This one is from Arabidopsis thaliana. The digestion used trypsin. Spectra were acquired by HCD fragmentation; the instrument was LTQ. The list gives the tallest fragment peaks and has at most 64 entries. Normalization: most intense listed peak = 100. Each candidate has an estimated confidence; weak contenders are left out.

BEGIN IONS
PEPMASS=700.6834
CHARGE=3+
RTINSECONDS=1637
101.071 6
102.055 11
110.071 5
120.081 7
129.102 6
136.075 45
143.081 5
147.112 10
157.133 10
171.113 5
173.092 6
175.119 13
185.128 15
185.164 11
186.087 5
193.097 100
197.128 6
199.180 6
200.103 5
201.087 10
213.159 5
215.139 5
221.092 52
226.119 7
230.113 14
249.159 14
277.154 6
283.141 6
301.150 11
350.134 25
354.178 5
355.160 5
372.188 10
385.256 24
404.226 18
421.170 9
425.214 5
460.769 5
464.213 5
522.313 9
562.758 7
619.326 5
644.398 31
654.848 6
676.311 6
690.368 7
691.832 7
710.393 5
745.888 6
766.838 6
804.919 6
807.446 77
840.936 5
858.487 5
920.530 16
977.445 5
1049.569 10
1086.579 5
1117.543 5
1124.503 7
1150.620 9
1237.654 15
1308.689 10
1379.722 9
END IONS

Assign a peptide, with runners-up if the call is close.
#1 GYEAATQAASTELPSTHPIR [0.99]

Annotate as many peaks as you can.
101.071 is imm Q; 102.055 is imm E; 110.071 is imm H; 136.075 is imm Y; 143.081 is internal-AA; 173.092 is internal-AT; 175.119 is y1; 193.097 is a2; 200.103 is internal-QA; 201.087 is internal-EA; 221.092 is b2; 230.113 is internal-TQ; 283.141 is internal-ATQ-H2O; 301.150 is internal-ATQ; 350.134 is b3; 372.188 is internal-AATQ; 385.256 is y3; 404.226 is y7²⁺; 421.170 is b4; 460.769 is y8²⁺; 522.313 is y4; 619.326 is y11²⁺; 654.848 is y12²⁺; 690.368 is y13²⁺; 710.393 is y6; 745.888 is y14-NH3²⁺; 804.919 is y15²⁺; 807.446 is y7; 920.530 is y8; 1049.569 is y9; 1150.620 is y10; 1237.654 is y11; 1308.689 is y12; 1379.722 is y13

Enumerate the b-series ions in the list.
b2, b3 and b4.

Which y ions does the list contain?
y1, y3, y4, y6, y7, y8, y9, y10, y11, y12, y13 and y15.